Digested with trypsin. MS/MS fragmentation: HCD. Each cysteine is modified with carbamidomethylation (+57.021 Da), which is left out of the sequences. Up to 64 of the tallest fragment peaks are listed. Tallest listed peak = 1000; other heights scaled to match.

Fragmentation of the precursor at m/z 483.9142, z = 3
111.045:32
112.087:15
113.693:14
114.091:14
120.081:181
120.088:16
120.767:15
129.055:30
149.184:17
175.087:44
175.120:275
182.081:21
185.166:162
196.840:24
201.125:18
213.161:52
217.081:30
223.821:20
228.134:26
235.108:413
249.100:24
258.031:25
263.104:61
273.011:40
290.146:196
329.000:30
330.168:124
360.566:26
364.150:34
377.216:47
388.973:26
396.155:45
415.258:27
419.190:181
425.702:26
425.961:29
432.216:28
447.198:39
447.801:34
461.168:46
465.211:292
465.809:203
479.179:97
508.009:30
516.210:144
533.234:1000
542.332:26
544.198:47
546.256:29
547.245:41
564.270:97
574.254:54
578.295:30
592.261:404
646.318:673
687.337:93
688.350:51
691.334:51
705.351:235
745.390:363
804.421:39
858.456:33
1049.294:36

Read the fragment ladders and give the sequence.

A precursor at m/z 483.9142 with charge 3+ means a neutral mass of 1448.721 Da.

y series, C-terminal residue first, counted from water plus a proton (19.018):
y1 175.120: +156.102 = R
y2 290.146: +115.026 = D
y3 419.190: +129.044 = E
y4 533.234: +114.044 = N
y5 646.318: +113.084 = L/I
y6 745.390: +99.072 = V
y7 858.456: +113.066 = L/I
Mass difference, last y ion to MH+: 591.27 = a gap that this step does not resolve

Reading the b ions from the N-terminus, with a proton (1.007) as the start:
b2 263.104: +262.097 = a gap, perhaps D + F, or M + M
b3 364.150: +101.046 = T
b4 479.179: +115.029 = D
b5 592.261: +113.082 = L/I
b6 705.351: +113.090 = L/I
b7 804.421: +99.070 = V

The steps fix {262.097}TDLLVLNEDR, where a mass stands for residues that they leave open. I and L are not distinguished.

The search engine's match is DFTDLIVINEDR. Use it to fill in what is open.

DF weighs 262.095, for the gap of 262.097.
The peptide's calculated mass is 1448.715 Da.

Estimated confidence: 0.99
Peak identities:
immonium R-NH3 112.09
immonium F 120.08
y1 175.12
internal-IV-CO 185.17
internal-IV 213.16
internal-TD 217.08
internal-IN 228.13
a2 235.11
b2 263.10
y2 290.15
internal-TDL 330.17
b3 364.15
y3 419.19
b4-H2O 461.17
b4 479.18
y4-NH3 516.21
y4 533.23
a5 564.27
b5-H2O 574.25
b5 592.26
y5 646.32
b6-H2O 687.34
b6 705.35
y6 745.39
b7 804.42
y7 858.46